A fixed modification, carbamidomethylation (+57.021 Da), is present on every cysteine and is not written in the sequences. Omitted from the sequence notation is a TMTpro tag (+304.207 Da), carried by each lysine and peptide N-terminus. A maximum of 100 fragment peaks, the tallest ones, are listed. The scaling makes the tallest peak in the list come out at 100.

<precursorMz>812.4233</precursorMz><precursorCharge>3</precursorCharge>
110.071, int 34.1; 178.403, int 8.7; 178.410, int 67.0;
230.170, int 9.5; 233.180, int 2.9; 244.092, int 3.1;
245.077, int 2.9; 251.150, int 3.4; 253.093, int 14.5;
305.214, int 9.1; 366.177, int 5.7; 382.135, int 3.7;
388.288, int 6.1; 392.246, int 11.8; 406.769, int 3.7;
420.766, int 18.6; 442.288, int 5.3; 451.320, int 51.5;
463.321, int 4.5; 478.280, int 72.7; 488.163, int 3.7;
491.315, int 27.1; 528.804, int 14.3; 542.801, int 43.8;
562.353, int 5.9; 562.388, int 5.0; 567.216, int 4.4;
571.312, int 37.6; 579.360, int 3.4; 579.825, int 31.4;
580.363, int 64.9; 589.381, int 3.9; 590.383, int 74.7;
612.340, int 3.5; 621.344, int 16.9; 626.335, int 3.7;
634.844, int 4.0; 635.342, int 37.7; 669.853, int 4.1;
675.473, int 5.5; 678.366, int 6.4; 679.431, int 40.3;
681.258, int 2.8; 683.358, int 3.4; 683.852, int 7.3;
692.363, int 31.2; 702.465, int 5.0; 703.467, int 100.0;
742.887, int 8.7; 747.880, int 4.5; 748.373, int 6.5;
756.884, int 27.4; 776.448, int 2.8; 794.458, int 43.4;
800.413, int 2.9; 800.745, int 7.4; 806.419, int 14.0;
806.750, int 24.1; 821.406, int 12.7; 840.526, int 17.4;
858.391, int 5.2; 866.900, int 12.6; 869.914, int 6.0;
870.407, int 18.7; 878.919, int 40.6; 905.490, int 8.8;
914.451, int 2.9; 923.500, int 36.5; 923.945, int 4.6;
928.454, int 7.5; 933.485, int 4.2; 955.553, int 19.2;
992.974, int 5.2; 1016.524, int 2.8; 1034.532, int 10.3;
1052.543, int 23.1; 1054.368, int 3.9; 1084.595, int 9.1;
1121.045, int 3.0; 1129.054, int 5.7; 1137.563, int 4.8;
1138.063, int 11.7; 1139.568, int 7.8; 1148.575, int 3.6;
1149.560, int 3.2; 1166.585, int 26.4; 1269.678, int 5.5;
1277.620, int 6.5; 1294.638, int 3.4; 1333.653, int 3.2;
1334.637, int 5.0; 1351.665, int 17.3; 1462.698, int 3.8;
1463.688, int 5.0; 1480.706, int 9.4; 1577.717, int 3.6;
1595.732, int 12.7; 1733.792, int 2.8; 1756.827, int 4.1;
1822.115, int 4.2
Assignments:
y1: 451.320
y2: 580.363
y3: 679.431
y4: 794.458
y5: 923.500
y6: 1052.543
y7: 1166.585
y8: 1294.638
y9: 1351.665
y10: 1480.706
y11: 1595.732
y12 2+: 866.900
b1: 392.246
b2: 491.315
b3: 590.383
b4: 703.467
b5: 840.526
b5 2+: 420.766
b6: 955.553
b6 2+: 478.280
b7: 1084.595
b7 2+: 542.801
b8 2+: 571.312
b9: 1269.678
b9 2+: 635.342
b10 2+: 692.363
b11 2+: 756.884
b12 2+: 821.406
b13: 1756.827
b13 2+: 878.919
b14 2+: 928.454
b15 2+: 992.974
y2-H2O: 562.353
y4-H2O: 776.448
y5-H2O: 905.490
y6-H2O: 1034.532
y7-H2O: 1148.575
y7-NH3: 1149.560
y8-NH3: 1277.620
y9-H2O: 1333.653
y9-NH3: 1334.637
y10-H2O: 1462.698
y10-NH3: 1463.688
y11-H2O: 1577.717
y12-NH3 2+: 858.391
b9-H2O 2+: 626.335
b10-H2O 2+: 683.358
b10-NH3 2+: 683.852
b11-H2O 2+: 747.880
b11-NH3 2+: 748.373
b13-H2O 2+: 869.914
b13-NH3 2+: 870.407
a2: 463.321
a3: 562.388
a4: 675.473
prec-H2O 3+: 806.419
prec-NH3 3+: 806.750
internal NE: 244.092
internal DE: 245.077
internal LH: 251.150
internal HD: 253.093
internal LHD: 366.177
internal HDE: 382.135
internal NEED: 488.163
imm H: 110.071
intact tag: 305.214
Peptide call: SVVLHDEGQNEEDVEK [99%]
PTMs: only the fixed ones | Calculated monoisotopic mass: 2434.2473 Da | Backbone bonds with an ion: 15 of 15 | From protein: Exosome complex exonuclease RRP44 (DIS3, Q9Y2L1) | Peptide ends: one end was not made by the enzyme

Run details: Source organism: Homo sapiens. Sample details: strain: HCT116; material: cell lysate; extract: soluble fraction after 48-58 °C heat gradient; multiplexed treatments: water control, O-acetyl-ADP-ribose, ADP-ribose, nicotinamide, NAD, AMP (1 mM each). For digestion, trypsin was used. Instrument: Orbitrap Fusion Lumos; fragmentation: HCD.